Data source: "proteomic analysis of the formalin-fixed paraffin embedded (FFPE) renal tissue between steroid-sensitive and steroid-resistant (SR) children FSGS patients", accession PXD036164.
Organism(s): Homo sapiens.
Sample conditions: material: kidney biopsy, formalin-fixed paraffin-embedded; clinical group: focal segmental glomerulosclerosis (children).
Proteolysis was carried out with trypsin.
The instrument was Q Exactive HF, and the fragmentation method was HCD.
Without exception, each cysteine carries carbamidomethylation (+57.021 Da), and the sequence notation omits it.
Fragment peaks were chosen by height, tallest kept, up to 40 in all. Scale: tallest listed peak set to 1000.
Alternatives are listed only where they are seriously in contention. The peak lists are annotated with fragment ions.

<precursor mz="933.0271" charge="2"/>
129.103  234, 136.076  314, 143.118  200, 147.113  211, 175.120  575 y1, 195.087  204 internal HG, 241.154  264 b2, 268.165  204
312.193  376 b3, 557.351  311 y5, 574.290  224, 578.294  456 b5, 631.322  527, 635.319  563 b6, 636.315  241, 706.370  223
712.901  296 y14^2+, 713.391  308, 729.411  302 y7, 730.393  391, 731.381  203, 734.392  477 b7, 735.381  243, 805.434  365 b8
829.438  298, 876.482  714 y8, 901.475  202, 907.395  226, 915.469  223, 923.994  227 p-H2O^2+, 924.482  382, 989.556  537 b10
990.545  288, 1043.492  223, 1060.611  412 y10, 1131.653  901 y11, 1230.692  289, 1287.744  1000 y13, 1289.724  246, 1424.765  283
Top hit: [Formyl]-VLAEHGVAALFTAPTAIR (0.85)
Modified residues: formylation on the N-terminus
Chemical formula: C85H137N23O24
Monoisotopic mass: 1864.0207 Da
Precursor error: +10.2 ppm
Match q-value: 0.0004
Species: Homo sapiens
Precursor neutral mass: 1864.040 Da